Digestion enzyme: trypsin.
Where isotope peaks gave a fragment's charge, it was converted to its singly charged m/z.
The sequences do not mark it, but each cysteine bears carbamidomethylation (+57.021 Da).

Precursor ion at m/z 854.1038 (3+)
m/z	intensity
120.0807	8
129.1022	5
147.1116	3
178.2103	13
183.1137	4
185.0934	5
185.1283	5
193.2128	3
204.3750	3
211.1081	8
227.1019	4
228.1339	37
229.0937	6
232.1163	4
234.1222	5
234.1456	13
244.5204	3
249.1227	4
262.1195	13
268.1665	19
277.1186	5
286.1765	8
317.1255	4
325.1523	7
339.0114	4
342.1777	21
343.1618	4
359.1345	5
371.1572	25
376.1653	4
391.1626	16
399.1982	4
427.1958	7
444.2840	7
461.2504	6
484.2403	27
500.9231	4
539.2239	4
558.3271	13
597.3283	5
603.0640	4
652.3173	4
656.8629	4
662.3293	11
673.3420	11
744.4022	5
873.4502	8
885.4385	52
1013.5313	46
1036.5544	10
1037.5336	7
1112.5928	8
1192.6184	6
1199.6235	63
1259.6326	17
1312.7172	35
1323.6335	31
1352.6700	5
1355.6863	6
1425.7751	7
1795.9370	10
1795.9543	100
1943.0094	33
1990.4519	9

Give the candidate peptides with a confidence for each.
LNNFEFPSGEIISVKPDDNPLSK
Conf.: very high, 99%

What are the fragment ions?
imm F 120.0807, y1-H2O 129.1022, y1 147.1116, internal-PS 185.0934, b2-NH3 211.1081, b2 228.1339, internal-NN 229.0937, internal-NF-CO 234.1222, y2 234.1456, internal-FE-CO 249.1227, internal-NF 262.1195, internal-FE 277.1186, b3-NH3 325.1523, b3 342.1777, internal-PSGE 371.1572, internal-NFE 391.1626, y4 444.2840, internal-PSGEI 484.2403, y5 558.3271, internal-PSGEII 597.3283, y12^2 656.8629, y6 673.3420, y8 885.4385, y9 1013.5313, y10 1112.5928, y11 1199.6235, y12 1312.7172, y13 1425.7751, y17 1795.9370, y18 1943.0094